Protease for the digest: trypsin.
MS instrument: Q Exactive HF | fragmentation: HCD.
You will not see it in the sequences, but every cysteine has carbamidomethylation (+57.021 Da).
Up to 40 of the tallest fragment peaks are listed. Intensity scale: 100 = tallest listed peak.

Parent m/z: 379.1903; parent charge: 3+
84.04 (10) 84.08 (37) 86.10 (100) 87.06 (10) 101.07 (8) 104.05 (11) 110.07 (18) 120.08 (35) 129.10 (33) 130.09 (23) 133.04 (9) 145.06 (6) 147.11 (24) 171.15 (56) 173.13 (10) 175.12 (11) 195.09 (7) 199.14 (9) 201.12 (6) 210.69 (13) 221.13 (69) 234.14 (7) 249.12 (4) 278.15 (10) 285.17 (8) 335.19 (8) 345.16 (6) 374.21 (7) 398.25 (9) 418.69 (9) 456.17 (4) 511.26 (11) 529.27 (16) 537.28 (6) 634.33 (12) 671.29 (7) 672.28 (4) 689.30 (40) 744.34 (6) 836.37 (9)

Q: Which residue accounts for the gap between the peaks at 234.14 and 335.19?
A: The distance between the peaks is 101.05, which fits the residue mass of threonine (T), 101.05.

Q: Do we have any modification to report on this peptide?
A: No reportable modification.

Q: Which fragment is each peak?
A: 84.08: imm. K-NH3; 110.07: imm. H; 120.08: imm. F; 129.10: y1-H2O; 130.09: y1-NH3; 133.04: imm. C(cam); 147.11: y1; 171.15: a2; 173.13: VT-CO internal; 195.09: GH internal; 199.14: b2; 201.12: VT internal; 221.13: TF-CO internal; 234.14: y2; 249.12: TF internal; 335.19: y3; 345.16: y6²⁺; 418.69: y7²⁺; 456.17: CGHT internal; 511.26: y5-H2O; 529.27: y5; 671.29: y6-H2O; 672.28: y6-NH3; 689.30: y6; 836.37: y7

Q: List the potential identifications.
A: VVTFCGHTSK
Chance of being right: 99%